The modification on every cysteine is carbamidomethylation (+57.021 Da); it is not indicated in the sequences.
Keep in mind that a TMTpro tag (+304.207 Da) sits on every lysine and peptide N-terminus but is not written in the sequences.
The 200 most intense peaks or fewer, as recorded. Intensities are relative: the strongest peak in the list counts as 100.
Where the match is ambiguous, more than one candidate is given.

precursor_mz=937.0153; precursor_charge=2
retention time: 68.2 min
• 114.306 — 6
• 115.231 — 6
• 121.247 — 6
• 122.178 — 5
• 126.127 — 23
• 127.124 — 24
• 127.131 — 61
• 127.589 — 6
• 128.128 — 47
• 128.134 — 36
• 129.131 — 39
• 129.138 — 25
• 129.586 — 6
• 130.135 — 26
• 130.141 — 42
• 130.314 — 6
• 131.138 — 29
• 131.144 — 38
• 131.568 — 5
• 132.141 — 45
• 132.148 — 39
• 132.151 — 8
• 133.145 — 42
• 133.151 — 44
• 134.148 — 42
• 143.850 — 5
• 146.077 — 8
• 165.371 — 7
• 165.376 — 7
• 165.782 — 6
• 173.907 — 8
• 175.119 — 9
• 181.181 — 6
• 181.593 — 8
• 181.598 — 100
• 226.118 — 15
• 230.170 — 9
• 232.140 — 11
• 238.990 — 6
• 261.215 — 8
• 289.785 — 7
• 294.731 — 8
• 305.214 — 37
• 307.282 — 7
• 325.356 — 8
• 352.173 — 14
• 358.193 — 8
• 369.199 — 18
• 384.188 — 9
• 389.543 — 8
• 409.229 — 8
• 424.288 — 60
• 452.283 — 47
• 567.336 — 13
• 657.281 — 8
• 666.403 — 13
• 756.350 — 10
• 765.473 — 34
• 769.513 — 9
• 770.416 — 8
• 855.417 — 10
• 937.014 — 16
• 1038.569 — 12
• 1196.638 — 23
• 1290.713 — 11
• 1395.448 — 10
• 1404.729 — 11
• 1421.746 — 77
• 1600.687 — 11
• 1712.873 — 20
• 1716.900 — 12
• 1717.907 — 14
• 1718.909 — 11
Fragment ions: 1421.746 = y14+; 127.131 = reporter; 424.288 = a1+; 128.128 = reporter; 452.283 = b1+; 132.141 = reporter; 133.151 = reporter; 130.141 = reporter; 134.148 = reporter; 133.145 = reporter; 132.148 = reporter; 129.131 = reporter; 131.144 = reporter; 305.214 = whole tag; 128.134 = reporter; 765.473 = y7+; 131.138 = reporter; 130.135 = reporter; 129.138 = reporter; 127.124 = reporter; 1196.638 = y12+; 126.127 = reporter; 369.199 = y3+; 937.014 = precursor++; 226.118 = internal PQ; 352.173 = y3-NH3+; 666.403 = y6+; 567.336 = y5+; 1038.569 = y10+; 1404.729 = y14-NH3+; 232.140 = y2+; 175.119 = y1+; 384.188 = internal PQAS; 132.151 = reporter
Matches:
1. FPQASASDVVVVHGR, probability 0.99
Theoretical neutral mass: 1872.0178 Da
Share of listed intensity explained: 71%
Organism: Mus musculus
Measured neutral mass: 1872.016 Da
Stretches of unproven order: P2-Q3, A4-S5, A6-D8

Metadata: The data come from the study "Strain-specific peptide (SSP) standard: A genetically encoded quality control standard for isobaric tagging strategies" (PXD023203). Species: Mus musculus. Mouse liver proteins digested with trypsin, peptides labelled with TMTpro 16-plex, pooled 1:1 across channels, C18 SPE; Orbitrap Eclipse LC-MS with hrMS2, SPS-MS3 or RTS-MS3 acquisition, with or without FAIMS. The sample: material: liver; mixed channels: liver from 8 mouse strains (129S1/SvImJ, A/J, C57BL/6J, CAST/EiJ, NOD/ShiLtJ, NZO/HlLtJ, PWK/PhJ, WSB/EiJ). Digestion protease: trypsin. Instrument: Orbitrap Eclipse; fragmentation: HCD.